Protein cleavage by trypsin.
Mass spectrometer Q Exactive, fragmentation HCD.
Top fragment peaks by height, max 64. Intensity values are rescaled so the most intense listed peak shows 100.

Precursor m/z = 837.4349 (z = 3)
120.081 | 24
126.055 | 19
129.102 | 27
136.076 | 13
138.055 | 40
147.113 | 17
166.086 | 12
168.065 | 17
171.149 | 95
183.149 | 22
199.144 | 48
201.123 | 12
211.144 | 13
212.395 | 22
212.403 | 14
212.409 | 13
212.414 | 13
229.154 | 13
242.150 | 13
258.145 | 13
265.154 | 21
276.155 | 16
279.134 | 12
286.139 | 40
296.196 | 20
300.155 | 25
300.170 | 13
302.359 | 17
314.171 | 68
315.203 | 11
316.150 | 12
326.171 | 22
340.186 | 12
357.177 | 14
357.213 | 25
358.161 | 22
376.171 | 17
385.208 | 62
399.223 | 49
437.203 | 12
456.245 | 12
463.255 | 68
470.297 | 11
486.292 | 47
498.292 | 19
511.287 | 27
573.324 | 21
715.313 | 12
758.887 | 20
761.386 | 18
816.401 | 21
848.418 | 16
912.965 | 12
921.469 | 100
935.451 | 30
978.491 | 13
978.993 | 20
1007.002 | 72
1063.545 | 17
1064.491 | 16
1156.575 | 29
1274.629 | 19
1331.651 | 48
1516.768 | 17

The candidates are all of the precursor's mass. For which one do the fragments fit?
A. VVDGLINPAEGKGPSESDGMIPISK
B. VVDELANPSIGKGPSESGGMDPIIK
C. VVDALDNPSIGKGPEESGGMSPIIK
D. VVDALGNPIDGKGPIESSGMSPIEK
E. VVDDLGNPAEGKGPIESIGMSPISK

Choice D (VVDALGNPIDGKGPIESSGMSPIEK). Matching b and y ions: 5 for A, 4 for B, 8 for C, 22 for D and 4 for E.

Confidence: near certain
Fragment ions: y(1)-18 (129.102), y(1) (147.113), a(2) (171.149), internal PI-28 (183.149), b(2) (199.144), internal PI (211.144), internal ALG (242.150), y(2)-18 (258.145), y(2) (276.155), internal VDA (286.139), internal DAL (300.155), b(3) (314.171), internal PID (326.171), internal PIE (340.186), internal DALG (357.177), a(4) (357.213), b(4) (385.208), internal VDAL (399.223), a(5) (470.297), y(4) (486.292), b(5) (498.292), internal PIDGK (511.287), y(5) (573.324), y(15)^2+ (758.887), y(7) (761.386), y(16)^2+ (816.401), y(8) (848.418), y(18)^2+ (921.469), y(9) (935.451), y(19)^2+ (978.491), y(19)^2+ 13C (978.993), y(20)^2+ (1007.002), y(21)^2+ (1063.545), y(10) (1064.491), y(23)^2+ (1156.575), y(12) (1274.629), y(13) (1331.651), y(15) (1516.768)